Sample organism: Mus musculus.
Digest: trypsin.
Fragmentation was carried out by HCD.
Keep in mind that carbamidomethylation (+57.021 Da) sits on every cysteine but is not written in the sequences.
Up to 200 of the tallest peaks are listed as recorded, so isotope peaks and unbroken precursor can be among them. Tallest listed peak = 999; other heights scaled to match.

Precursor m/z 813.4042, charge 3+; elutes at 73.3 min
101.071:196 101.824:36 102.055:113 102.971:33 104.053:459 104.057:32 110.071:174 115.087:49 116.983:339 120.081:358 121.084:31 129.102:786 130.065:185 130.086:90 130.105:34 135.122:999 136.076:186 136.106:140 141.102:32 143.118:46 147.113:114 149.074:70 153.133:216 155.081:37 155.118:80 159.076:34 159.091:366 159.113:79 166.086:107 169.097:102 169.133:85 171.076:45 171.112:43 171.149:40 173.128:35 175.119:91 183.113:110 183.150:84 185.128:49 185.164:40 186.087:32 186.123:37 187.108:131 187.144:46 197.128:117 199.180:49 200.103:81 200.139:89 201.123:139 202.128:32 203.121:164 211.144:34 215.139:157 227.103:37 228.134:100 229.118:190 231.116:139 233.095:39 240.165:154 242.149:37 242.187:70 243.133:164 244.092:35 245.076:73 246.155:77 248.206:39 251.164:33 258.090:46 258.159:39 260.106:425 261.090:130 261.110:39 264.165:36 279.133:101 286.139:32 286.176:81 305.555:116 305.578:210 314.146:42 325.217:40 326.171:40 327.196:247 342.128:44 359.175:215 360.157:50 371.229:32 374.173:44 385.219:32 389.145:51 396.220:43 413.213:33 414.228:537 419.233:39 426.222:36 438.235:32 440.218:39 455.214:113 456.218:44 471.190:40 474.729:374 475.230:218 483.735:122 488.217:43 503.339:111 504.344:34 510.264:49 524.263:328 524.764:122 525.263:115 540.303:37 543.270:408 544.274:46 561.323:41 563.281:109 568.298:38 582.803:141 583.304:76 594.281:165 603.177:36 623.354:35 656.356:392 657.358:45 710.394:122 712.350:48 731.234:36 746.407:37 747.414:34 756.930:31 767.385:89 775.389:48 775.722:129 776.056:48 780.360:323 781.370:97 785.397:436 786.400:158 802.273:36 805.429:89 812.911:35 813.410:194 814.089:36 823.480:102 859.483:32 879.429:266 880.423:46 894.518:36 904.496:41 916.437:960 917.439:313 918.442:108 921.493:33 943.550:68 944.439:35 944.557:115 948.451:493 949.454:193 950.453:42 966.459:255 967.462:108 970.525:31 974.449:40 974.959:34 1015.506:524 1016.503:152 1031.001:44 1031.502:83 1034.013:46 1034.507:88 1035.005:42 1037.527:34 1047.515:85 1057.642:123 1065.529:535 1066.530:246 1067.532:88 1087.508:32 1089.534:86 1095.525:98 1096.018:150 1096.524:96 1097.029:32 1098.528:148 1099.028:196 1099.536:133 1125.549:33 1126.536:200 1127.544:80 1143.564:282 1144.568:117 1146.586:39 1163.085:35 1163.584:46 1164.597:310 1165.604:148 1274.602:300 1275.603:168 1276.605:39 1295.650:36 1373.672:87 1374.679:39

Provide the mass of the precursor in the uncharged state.
That works out to 2437.191 Da: (m/z − 1.00728) × 3.

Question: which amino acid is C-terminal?
That is lysine (K).

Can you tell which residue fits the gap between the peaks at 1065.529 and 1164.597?
Gap 99.068: valine (V), residue mass 99.068.

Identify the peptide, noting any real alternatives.
K(+6)QESDWVSVVMQVMELESSSK(+6) (99%)

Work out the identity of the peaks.
135.122 -> y1-H2O; 916.437 -> y8; 414.228 -> y4; 1065.529 -> b9; 1015.506 -> y9; 948.451 -> b8-H2O; 104.053 -> imm M; 785.397 -> y7; 260.106 -> int. MQ; 543.270 -> y5; 656.356 -> y6; 474.729 -> b8-H2O^2+; 159.091 -> imm W; 524.263 -> b9-H2O^2+; 780.360 -> b6; 917.439 -> y8 13C; 1164.597 -> b10; 1274.602 -> y11; 1143.564 -> y10; 879.429 -> b7; 966.459 -> b8; 327.196 -> y3; 1066.530 -> b9 13C; 475.230 -> b8-H2O^2+ 13C; 153.133 -> y1; 359.175 -> int. VMQ; 1126.536 -> y10-NH3; 101.071 -> imm Q; 949.454 -> b8-H2O 13C; 1275.603 -> y11 13C; 594.281 -> b5; 203.121 -> int. VM-CO; 243.133 -> int. EL; 786.400 -> y7 13C; 215.139 -> int. EL-CO; 240.165 -> y2; 1016.503 -> y9 13C; 1165.604 -> b10 13C; 582.803 -> b10^2+; 136.106 -> y1-NH3; 231.116 -> int. VM; 187.108 -> int. VS; 261.090 -> int. ME; 524.764 -> b9-H2O^2+ 13C; 483.735 -> b8^2+; 1144.568 -> y10 13C; 525.263 -> b9-H2O^2+ 13C2; 102.055 -> imm E; 563.281 -> y10-H2O^2+; 967.462 -> b8 13C; 918.442 -> y8 13C2; 169.097 -> int. VS-H2O; 228.134 -> int. QV; 781.370 -> b6 13C; 767.385 -> y7-H2O; 200.139 -> int. QV-CO; 1067.532 -> b9 13C2; 1373.672 -> y12; 1047.515 -> b9-H2O; 286.176 -> int. VSV; 1127.544 -> y10-NH3 13C; 159.113 -> int. VS-CO; 246.155 -> b2-NH3; 583.304 -> b10^2+ 13C; 389.145 -> int. SDW; 360.157 -> int. VME; 712.350 -> b12^2+; 544.274 -> y5 13C; 657.358 -> y6 13C; 374.173 -> int. MEL; 488.217 -> int. SDWV; 396.220 -> y4-H2O; 950.453 -> b8-H2O 13C2; 440.218 -> b7^2+; 1276.605 -> y11 13C2; 1146.586 -> b10-H2O; 233.095 -> int. ME-CO; 261.110 -> int. MQ 13C; 1374.679 -> y12 13C; 1037.527 -> a9; 1125.549 -> y10-H2O

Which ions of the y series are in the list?
y1, y2, y3, y4, y5, y6, y7, y8, y9, y10, y11 and y12.